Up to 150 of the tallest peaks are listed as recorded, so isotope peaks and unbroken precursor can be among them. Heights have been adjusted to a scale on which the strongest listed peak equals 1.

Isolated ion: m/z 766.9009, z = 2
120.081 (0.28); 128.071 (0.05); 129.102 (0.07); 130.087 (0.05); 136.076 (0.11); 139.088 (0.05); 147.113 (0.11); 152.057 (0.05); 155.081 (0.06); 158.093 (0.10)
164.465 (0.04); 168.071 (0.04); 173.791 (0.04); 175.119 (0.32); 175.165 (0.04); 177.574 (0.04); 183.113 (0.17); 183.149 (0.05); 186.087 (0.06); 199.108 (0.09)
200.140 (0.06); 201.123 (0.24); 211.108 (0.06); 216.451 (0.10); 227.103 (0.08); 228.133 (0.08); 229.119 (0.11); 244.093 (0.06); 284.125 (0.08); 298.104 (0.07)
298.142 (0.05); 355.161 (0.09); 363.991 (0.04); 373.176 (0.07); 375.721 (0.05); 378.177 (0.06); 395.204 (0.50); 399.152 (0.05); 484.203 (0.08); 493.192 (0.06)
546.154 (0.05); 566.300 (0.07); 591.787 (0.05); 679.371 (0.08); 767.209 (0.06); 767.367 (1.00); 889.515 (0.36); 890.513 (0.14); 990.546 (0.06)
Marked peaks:
136.076	imm(Y)
158.093	y1-NH3
175.119	y1
201.123	a2
211.108	b2-H2O
229.119	b2
566.300	y4
679.371	y5
889.515	y7
890.513	y7 13C
990.546	y8
Peptide: EVANETPIIYIDR [0.99]
Modified residues: none
Calculated monoisotopic mass: 1531.7882 Da
Error: -0.6 ppm
Bond coverage: 6 of 12
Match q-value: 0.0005
From protein: 3-isopropylmalate dehydratase large subunit (leuC, B4F196)
Residues: 17-29
Precursor neutral mass: 1531.787 Da
Residues the ladder does not order: E1-V2, A3-E5, P7-I8, Y10-D12

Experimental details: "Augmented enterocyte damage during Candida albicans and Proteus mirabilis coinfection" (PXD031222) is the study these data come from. The study's record names Candida albicans and Proteus mirabilis HI4320. Experimental condition: strain: HI4320; medium: KBM cell culture medium; treatment: none (unconditioned medium); time: 5 h. Proteolysis: trypsin. Mass spectrometer: Q Exactive HF.